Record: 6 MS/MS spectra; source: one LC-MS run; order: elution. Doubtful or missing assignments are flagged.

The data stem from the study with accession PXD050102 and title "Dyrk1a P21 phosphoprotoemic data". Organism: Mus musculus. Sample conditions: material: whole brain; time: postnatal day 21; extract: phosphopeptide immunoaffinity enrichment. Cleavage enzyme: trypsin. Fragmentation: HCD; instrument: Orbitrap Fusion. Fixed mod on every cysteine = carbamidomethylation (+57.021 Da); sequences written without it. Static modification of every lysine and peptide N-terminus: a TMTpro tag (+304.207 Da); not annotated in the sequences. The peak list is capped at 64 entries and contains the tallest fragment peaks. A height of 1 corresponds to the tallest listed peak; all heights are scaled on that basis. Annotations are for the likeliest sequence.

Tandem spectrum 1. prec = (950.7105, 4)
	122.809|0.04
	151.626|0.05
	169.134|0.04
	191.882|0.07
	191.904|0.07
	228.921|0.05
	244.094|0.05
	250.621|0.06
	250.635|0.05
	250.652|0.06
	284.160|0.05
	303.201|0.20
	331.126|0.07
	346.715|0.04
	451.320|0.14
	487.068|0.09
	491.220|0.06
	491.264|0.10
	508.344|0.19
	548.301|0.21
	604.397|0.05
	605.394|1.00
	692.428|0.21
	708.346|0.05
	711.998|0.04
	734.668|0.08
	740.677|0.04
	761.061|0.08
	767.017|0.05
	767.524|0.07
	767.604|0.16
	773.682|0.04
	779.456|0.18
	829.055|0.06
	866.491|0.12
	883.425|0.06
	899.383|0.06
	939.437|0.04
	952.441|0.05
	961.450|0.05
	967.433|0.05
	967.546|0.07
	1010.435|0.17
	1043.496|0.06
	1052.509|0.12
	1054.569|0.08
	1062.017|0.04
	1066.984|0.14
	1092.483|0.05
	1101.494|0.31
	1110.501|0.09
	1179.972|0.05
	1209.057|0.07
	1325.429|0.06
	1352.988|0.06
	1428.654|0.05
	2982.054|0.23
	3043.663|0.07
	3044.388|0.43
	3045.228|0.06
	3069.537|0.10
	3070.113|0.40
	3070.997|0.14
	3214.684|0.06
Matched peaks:
- 451.320: y_1 +K
- 508.344: y_2 +G
- 605.394: y_3 +P
- 303.201: y_3(2+)
- 692.428: y_4 +S
- 346.715: y_4(2+)
- 779.456: y_5 +S
- 866.491: y_6 +S
- 967.546: y_7 +T
- 1054.569: y_8 +S
- 1010.435: b_17(2+)
- 1066.984: b_18(2+) +I
- 1110.501: b_19(2+) +S
- 548.301: b_3-H3PO4
- 899.383: b_6-H2O
- 961.450: b_17-H3PO4(2+)
- 1101.494: b_19-H2O(2+)
- 244.094: int NE
- 284.160: int SPV
- 331.126: int SNE
ID: SSS[Phospho]PSSPAAVNHHSSSDISPVSNESTSSSPGK
ID confidence: toss-up
Not ruled out: SS[Phospho]SPSSPAAVNHHSSSDISPVSNESTSSSPGK (long shot); SSSPSS[Phospho]PAAVNHHSSSDISPVSNESTSSSPGK (long shot)
Too few site-determining ions to place the modification firmly.
Organism: Mus musculus

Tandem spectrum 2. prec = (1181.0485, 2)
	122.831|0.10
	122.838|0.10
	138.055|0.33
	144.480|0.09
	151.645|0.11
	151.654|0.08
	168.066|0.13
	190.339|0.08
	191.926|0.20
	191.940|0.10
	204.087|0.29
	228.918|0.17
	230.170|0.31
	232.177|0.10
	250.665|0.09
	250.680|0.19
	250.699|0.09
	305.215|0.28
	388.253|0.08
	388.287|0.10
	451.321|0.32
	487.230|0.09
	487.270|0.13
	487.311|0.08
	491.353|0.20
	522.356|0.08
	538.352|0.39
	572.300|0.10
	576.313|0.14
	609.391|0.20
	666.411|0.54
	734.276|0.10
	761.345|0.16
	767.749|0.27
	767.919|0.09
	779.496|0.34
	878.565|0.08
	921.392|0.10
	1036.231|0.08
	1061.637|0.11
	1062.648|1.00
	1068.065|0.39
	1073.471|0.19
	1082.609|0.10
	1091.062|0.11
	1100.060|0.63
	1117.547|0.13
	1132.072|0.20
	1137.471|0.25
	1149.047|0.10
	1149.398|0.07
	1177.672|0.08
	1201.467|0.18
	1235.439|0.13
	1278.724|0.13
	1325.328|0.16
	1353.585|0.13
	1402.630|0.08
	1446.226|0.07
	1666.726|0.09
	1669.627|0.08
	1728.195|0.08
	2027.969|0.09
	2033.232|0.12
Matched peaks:
- 451.321: y_1 +K
- 538.352: y_2 +S
- 609.391: y_3 +A
- 666.411: y_4 +G
- 779.496: y_5 +L
- 878.565: y_6 +V
- 1062.648: y_8 +PS
- 1177.672: y_9 +D
- 1278.724: y_10 +T
- 734.276: b_3 +M[Oxidation]S[Phospho]D
- 1201.467: b_8-H3PO4
- 1235.439: b_8-CH4SO
- 1149.047: precursor-CH4SO(2+)
- 305.215: cleaved tag
ID: M[Oxidation]S[Phospho]DSM[Oxidation]DTDPSVLGASK
ID confidence: very likely
Not ruled out: M[Oxidation]SDS[Phospho]M[Oxidation]DTDPSVLGASK (long shot)
Too few site-determining ions to place the modification firmly.
Mods: oxidation on M1, phosphorylation on S2 and oxidation on M5
Mass error: +2.1 ppm
Matched intensity: 35%
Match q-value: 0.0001
Organism: Mus musculus

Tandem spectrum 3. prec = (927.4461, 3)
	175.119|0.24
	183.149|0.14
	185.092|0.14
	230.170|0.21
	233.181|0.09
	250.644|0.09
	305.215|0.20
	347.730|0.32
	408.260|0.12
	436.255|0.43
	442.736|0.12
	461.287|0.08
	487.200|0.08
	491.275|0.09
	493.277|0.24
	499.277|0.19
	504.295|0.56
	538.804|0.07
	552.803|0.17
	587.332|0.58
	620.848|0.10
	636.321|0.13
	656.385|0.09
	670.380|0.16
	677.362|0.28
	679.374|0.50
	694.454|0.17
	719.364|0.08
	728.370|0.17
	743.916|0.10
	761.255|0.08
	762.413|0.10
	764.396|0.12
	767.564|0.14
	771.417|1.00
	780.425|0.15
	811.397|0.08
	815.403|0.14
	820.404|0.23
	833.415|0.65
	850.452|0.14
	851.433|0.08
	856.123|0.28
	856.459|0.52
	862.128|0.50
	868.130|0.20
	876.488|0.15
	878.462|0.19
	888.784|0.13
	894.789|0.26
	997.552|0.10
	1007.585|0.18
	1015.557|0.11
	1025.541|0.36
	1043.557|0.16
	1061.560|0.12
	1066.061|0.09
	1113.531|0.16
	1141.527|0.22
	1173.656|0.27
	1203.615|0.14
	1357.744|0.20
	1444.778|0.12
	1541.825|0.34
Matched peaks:
- 175.119: y_1 +R
- 694.454: y_3 +SK
- 347.730: y_3(2+)
- 1007.585: y_6 +PTD
- 504.295: y_6(2+)
- 636.321: y_8(2+) +PS[Phospho]
- 728.370: y_10(2+) +PS
- 820.404: y_12(2+) +PS
- 436.255: b_1 +M
- 493.277: b_2 +G
- 677.362: b_4 +PS
- 764.396: b_5 +S
- 1141.527: b_8 +S[Phospho]PI
- 538.804: y_7-H3PO4(2+)
- 1173.656: y_8-H3PO4
- 587.332: y_8-H3PO4(2+)
- 1357.744: y_10-H3PO4
- 679.374: y_10-H3PO4(2+)
- 719.364: y_10-H2O(2+)
- 1444.778: y_11-H3PO4
- 1541.825: y_12-H3PO4
- 771.417: y_12-H3PO4(2+)
- 811.397: y_12-H2O(2+)
- 876.488: y_14-H3PO4(2+)
- 833.415: b_6-H3PO4
- 1043.557: b_8-H3PO4
- 408.260: a_1
- 1113.531: a_8
- 894.789: precursor-H3PO4(3+)
- 185.092: int PS
- 305.215: cleaved tag
ID: MGPSSS[Phospho]PIPSPSPS[Phospho]PTDSKR
ID confidence: near certain
Not ruled out: none found
Mods: phosphorylation on S6 and phosphorylation on S14
Mass error: +0.5 ppm
Matched intensity: 61%
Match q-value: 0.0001
Organism: Mus musculus

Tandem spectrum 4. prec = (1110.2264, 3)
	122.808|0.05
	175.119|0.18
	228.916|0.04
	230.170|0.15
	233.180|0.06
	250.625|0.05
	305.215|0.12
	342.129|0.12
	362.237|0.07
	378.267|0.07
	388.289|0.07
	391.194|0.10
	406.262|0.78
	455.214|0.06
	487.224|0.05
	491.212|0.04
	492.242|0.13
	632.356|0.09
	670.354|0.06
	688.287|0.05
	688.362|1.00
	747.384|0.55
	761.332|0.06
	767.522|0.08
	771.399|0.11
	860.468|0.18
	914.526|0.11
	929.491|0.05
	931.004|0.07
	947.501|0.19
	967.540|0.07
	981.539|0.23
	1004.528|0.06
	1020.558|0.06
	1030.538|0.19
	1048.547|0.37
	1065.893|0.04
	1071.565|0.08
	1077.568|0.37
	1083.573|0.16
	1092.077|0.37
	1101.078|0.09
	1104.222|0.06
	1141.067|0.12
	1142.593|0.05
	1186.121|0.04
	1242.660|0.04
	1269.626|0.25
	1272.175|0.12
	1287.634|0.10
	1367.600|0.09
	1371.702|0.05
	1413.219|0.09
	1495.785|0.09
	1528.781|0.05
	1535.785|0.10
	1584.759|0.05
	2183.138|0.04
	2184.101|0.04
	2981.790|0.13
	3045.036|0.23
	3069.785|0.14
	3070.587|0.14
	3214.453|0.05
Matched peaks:
- 175.119: y_1 +R
- 391.194: y_3 +SE
- 492.242: y_4 +T
- 688.362: y_6 +PV
- 1367.600: y_11
- 1141.067: y_17(2+)
- 406.262: b_1 +T
- 632.356: b_3 +PE
- 747.384: b_4 +D
- 860.468: b_5 +I
- 947.501: b_6 +S
- 1048.547: b_7 +T
- 1242.660: b_9 +PP
- 1371.702: b_10 +E
- 981.539: b_13(2+) +GTK
- 670.354: y_6-H2O
- 771.399: y_7-H3PO4
- 1269.626: y_11-H3PO4
- 2183.138: y_17-H3PO4
- 1092.077: y_17-H3PO4(2+)
- 1142.593: y_18-H3PO4(2+)
- 1186.121: y_19-H3PO4(2+)
- 1413.219: y_23-H3PO4(2+)
- 929.491: b_6-H2O
- 1030.538: b_7-H2O
- 1101.078: b_15-H2O(2+)
- 1272.175: b_18-H3PO4(2+)
- 1528.781: b_23-H3PO4(2+)
- 378.267: a_1
- 1020.558: a_7
- 1077.568: precursor-H3PO4(3+)
- 1104.222: precursor-H2O(3+)
- 342.129: int PED
- 455.214: int PEDI
- 914.526: int PPEGTK
- 305.215: cleaved tag
ID: TPEDISTPPEGTKPCLQT[Phospho]PVTSER
ID confidence: near certain
Not ruled out: none found
Mods: phosphorylation on T18
Mass error: +0.6 ppm
Matched intensity: 74%
Organism: Mus musculus

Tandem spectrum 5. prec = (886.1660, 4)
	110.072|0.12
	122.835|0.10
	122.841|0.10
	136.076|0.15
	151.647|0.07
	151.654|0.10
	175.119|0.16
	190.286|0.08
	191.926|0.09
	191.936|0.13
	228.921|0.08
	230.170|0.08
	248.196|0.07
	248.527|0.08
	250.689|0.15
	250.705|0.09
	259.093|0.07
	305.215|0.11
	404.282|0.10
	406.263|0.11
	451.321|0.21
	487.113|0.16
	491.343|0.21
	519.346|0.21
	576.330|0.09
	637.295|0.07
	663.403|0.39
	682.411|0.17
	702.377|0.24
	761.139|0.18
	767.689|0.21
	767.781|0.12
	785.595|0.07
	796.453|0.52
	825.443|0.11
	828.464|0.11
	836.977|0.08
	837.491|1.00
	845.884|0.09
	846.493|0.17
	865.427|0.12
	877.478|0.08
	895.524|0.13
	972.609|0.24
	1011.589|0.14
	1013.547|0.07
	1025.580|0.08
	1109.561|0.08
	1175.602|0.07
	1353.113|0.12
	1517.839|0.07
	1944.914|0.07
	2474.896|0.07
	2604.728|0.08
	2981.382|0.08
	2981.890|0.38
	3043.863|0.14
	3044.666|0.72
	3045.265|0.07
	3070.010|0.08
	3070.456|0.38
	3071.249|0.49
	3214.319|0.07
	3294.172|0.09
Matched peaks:
- 175.119: y_1 +R
- 825.443: y_7
- 637.295: y_11(2+)
- 406.263: b_1 +T
- 519.346: b_2 +L
- 682.411: b_3 +Y
- 796.453: b_4 +N
- 895.524: b_5 +V
- 1175.602: y_11-H3PO4
- 110.072: imm. H
- 136.076: imm. Y
- 305.215: cleaved tag
ID: TLYNVEEEDNTPSTHFSPPSS[Phospho]PSMVVHR
ID confidence: likely
Not ruled out: TLYNVEEEDNTPSTHFSPPS[Phospho]SPSMVVHR (long shot)
Too few site-determining ions to place the modification firmly.
Organism: Mus musculus

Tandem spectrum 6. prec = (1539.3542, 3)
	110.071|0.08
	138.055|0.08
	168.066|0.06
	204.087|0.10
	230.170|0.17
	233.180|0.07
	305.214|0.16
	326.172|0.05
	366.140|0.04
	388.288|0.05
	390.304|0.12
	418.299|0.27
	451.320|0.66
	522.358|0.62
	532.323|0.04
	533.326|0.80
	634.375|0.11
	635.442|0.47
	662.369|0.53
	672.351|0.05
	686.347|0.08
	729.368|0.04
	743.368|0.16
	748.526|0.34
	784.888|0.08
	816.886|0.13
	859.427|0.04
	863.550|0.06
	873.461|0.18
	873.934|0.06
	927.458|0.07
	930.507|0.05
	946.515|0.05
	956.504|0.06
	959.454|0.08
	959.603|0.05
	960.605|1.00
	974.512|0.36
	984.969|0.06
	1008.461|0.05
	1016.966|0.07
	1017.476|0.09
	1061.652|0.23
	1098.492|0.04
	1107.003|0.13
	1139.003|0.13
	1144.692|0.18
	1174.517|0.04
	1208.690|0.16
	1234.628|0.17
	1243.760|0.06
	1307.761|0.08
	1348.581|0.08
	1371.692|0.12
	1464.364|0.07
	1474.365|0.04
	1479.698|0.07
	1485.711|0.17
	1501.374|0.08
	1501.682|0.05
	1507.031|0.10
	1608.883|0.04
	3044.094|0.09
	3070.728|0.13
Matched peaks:
- 451.320: y_1 +K
- 522.358: y_2 +A
- 635.442: y_3 +L
- 748.526: y_4 +I
- 863.550: y_5 +D
- 960.605: y_6 +P
- 1061.652: y_7 +T
- 1208.690: y_8 +M[Oxidation]
- 1307.761: y_9 +V
- 418.299: b_1 +I
- 533.326: b_2 +D
- 662.369: b_3 +E
- 873.461: b_5 +PN
- 974.512: b_6 +T
- 1234.628: b_8 +PY
- 1371.692: b_9 +H
- 686.347: b_9(2+)
- 743.368: b_10(2+) +N
- 816.886: b_11(2+) +M[Oxidation]
- 959.454: b_14(2+) +IGD
- 1016.966: b_15(2+) +D
- 1139.003: b_17(2+) +ED
- 1174.517: b_18(2+) +A
- 1144.692: y_8-CH4SO
- 1243.760: y_9-CH4SO
- 956.504: b_6-H2O
- 1008.461: b_15-NH3(2+)
- 390.304: a_1
- 634.375: a_3
- 946.515: a_6
- 326.172: int PDI
- 110.071: imm. H
- 305.214: cleaved tag
- 1017.476: b_15(2+) iso1
ID: IDEPNTPYHNM[Oxidation]IGDDEDAYSDS[Phospho]EGNEVM[Oxidation]TPDILAK
ID confidence: toss-up
Not ruled out: IDEPNTPYHNM[Oxidation]IGDDEDAYS[Phospho]DSEGNEVM[Oxidation]TPDILAK (toss-up); IDEPNTPYHNM[Oxidation]IGDDEDAY[Phospho]SDSEGNEVM[Oxidation]TPDILAK (long shot)
Too few site-determining ions to place the modification firmly.